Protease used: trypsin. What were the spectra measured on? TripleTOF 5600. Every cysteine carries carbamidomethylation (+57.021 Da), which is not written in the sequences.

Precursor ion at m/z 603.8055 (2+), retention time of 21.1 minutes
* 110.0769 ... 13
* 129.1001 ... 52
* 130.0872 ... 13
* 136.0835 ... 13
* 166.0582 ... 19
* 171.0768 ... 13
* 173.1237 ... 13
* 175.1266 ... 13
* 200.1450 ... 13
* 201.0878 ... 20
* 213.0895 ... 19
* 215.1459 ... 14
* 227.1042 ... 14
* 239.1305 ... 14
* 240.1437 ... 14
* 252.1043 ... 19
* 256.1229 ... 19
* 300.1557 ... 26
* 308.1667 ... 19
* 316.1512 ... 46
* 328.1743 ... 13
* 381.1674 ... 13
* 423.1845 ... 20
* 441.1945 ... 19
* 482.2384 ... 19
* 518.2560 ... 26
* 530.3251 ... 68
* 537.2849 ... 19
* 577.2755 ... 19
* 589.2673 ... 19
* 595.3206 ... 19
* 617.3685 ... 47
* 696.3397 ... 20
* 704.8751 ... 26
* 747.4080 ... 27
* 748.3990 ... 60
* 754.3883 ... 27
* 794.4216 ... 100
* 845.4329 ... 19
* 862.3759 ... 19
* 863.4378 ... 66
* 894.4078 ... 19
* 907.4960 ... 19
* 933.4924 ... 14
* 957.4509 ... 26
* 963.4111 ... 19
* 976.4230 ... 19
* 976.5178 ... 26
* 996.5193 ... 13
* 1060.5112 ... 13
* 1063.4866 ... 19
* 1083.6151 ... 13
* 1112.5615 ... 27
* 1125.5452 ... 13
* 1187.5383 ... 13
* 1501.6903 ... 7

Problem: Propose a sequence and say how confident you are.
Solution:
1. [+42.0106]-TSLDMSPASKK (secure)

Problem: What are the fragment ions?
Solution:
130.0872: y1-NH3
213.0895: b2-H2O
316.1512: internal SLD
441.1945: b4-H2O
530.3251: y5
617.3685: y6
748.3990: y7
845.4329: y8-H2O
863.4378: y8
976.5178: y9
1060.5112: b10

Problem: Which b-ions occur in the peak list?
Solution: b10.

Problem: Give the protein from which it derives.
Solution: Proteasome activator complex subunit 1 (A0A8C1SD85), residues 2 to 12; the same sequence is also encoded elsewhere (other genes: 5).

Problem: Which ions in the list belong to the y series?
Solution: y5, y6, y7, y8 and y9.

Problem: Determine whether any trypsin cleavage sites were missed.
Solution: After K10; 1 in total.